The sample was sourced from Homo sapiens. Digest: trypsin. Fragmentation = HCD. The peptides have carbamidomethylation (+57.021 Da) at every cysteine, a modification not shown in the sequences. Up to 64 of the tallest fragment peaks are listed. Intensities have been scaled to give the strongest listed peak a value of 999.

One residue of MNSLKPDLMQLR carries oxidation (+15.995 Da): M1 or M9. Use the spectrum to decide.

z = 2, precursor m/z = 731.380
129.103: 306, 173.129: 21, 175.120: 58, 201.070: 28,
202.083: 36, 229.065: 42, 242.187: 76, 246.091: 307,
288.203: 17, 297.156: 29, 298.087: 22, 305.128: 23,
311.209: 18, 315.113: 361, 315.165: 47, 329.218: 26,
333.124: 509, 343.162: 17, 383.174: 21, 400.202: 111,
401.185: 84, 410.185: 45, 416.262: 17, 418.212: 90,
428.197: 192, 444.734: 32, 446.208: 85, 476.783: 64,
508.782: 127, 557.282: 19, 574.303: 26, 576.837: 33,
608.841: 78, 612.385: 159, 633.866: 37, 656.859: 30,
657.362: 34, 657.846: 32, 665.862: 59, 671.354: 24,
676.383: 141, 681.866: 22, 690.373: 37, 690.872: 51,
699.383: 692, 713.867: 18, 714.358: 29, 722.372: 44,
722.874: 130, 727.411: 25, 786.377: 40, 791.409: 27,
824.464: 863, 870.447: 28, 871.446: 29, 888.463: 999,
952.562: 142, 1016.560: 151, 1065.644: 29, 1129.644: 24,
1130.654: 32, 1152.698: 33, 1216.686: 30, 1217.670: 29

The site turns out to be M9: MNSLKPDLM[+15.9949]QLR. Fits M9, not M1: b2+ at 246.091, b3+ at 333.124 and y7+ at 888.463.

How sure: 99%
Fragment matches: [(175.120, "y1+"), (288.203, "y2+"), (416.262, "y3+"), (676.383, "y5+"), (791.409, "y6+"), (888.463, "y7+"), (444.734, "y7++"), (1016.560, "y8+"), (508.782, "y8++"), (1129.644, "y9+"), (608.841, "y10++"), (665.862, "y11++"), (246.091, "b2+"), (333.124, "b3+"), (446.208, "b4+"), (574.303, "b5+"), (671.354, "b6+"), (786.377, "b7+"), (612.385, "y5-CH4SO+"), (727.411, "y6-CH4SO+"), (824.464, "y7-CH4SO+"), (870.447, "y7-H2O+"), (952.562, "y8-CH4SO+"), (476.783, "y8-CH4SO++"), (1065.644, "y9-CH4SO+"), (576.837, "y10-CH4SO++"), (633.866, "y11-CH4SO++"), (656.859, "y11-H2O++"), (229.065, "b2-NH3+"), (315.113, "b3-H2O+"), (428.197, "b4-H2O+"), (557.282, "b5-NH3+"), (305.128, "a3+"), (418.212, "a4+"), (699.383, "parent-CH4SO++"), (722.372, "parent-H2O++"), (722.874, "parent-NH3++"), (202.083, "internal NS"), (242.187, "internal LK"), (297.156, "internal NSL-H2O"), (311.209, "internal SLK-H2O"), (315.165, "internal NSL"), (329.218, "internal SLK"), (657.362, "y11-H2O++ M+1"), (871.446, "y7-H2O+ M+1"), (1130.654, "y9+ M+1")]